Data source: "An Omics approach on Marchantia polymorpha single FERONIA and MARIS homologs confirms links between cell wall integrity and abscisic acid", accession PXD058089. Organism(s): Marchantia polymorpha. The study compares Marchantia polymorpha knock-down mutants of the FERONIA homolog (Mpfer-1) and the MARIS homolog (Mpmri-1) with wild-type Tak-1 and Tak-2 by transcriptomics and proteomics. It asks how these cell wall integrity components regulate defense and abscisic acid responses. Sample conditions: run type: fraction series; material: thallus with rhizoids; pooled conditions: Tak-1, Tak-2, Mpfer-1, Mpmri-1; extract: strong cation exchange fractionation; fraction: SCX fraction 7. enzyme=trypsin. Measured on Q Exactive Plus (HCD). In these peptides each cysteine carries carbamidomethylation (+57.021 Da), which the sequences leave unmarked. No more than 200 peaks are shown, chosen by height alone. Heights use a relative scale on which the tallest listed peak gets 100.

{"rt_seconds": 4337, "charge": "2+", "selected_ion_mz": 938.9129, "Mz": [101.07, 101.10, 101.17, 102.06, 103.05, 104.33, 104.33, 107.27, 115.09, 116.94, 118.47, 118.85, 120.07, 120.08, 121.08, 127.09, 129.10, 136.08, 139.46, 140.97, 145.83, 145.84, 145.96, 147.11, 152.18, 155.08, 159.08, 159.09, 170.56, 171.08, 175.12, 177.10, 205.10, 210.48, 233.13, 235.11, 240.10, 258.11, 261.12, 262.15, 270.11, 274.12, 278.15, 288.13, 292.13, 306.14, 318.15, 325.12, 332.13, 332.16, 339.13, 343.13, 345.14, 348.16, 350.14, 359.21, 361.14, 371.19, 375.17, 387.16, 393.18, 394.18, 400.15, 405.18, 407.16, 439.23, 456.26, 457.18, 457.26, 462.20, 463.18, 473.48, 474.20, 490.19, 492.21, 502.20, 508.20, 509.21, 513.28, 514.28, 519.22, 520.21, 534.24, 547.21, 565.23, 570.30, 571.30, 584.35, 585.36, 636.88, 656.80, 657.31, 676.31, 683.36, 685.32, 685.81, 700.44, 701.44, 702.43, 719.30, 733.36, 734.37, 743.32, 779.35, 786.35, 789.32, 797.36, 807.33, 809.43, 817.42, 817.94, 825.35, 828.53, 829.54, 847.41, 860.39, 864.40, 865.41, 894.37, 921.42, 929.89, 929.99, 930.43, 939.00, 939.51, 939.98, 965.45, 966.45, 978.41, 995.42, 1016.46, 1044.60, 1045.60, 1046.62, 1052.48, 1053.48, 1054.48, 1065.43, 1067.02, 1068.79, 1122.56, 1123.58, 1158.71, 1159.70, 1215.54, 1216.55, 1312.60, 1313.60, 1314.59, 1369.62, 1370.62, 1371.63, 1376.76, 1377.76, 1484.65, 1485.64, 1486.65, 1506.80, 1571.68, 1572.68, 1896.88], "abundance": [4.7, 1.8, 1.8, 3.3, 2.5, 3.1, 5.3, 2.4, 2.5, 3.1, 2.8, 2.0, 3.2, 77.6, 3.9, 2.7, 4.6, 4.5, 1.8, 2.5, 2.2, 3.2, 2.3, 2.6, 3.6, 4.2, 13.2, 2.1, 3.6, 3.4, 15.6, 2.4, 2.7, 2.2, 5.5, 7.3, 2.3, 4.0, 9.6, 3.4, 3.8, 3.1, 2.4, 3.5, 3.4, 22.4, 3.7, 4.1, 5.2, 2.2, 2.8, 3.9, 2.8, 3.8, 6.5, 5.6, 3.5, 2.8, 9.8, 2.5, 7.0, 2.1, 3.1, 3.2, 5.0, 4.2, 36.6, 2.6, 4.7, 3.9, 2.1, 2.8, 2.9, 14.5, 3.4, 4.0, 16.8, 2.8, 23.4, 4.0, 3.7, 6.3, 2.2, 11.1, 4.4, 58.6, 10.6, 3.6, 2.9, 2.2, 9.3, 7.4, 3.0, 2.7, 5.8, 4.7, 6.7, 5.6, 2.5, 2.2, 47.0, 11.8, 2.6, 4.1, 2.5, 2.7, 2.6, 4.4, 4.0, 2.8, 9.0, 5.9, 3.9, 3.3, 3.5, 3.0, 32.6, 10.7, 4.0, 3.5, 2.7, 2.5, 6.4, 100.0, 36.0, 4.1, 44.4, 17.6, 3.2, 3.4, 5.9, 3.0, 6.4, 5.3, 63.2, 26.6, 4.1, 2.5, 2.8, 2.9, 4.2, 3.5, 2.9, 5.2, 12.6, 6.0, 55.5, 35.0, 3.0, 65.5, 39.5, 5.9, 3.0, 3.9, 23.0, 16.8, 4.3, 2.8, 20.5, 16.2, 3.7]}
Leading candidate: TGFSDGPYSTMYGGPPSR
Confidence: confident
Runners-up: none in contention
Modifications: none; Molecular formula: C82H117N21O28S; Calculated mass: 1875.8098 Da; Backbone bonds with an ion: 16 of 17; Observed mass: 1875.811 Da
Peaks accounted for: y1 = 175.12, y2 = 262.15, y3 = 359.21, y4 = 456.26, y5 = 513.28, y6 = 570.30, y7 = 733.36, y8 = 864.40, y9 = 965.45, y10 = 1052.48, y11 = 1215.54, y12 = 1312.60, y12++ = 656.80, y13 = 1369.62, y13++ = 685.32, y14 = 1484.65, y15 = 1571.68, b2 = 159.08, b3 = 306.14, b4 = 393.18, b5 = 508.20, b6 = 565.23, b8 = 825.35, y4-NH3 = 439.23, y13-H2O++ = 676.31, b3-H2O = 288.13, b4-H2O = 375.17, b5-H2O = 490.19, b6-H2O = 547.21, b8-H2O = 807.33, a3 = 278.15, internal GP-CO = 127.09, internal GP = 155.08, internal GF-CO = 177.10, internal GF = 205.10, internal PY-CO = 233.13, internal FS = 235.11, internal PY = 261.12, internal DGP = 270.11, internal GFS-H2O = 274.12, internal GFS = 292.13, internal GPY = 318.15, internal FSD-H2O = 332.13, internal PYS = 348.16, internal FSD = 350.14, internal GPYS = 405.18, internal GFSD = 407.16, immonium F = 120.08, immonium Y = 136.08, immonium F 13C = 121.08, b4 13C = 394.18, y4 13C = 457.26, y5 13C = 514.28, y6 13C = 571.30, y12++ 13C = 657.31, y13++ 13C = 685.81, y7 13C = 734.37, y8 13C = 865.41, y9 13C = 966.45, y10 13C = 1053.48, y10 13C2 = 1054.48, y11 13C = 1216.55, y12 13C = 1313.60, y13 13C = 1370.62, y14 13C = 1485.64, y14 13C2 = 1486.65, y15 13C = 1572.68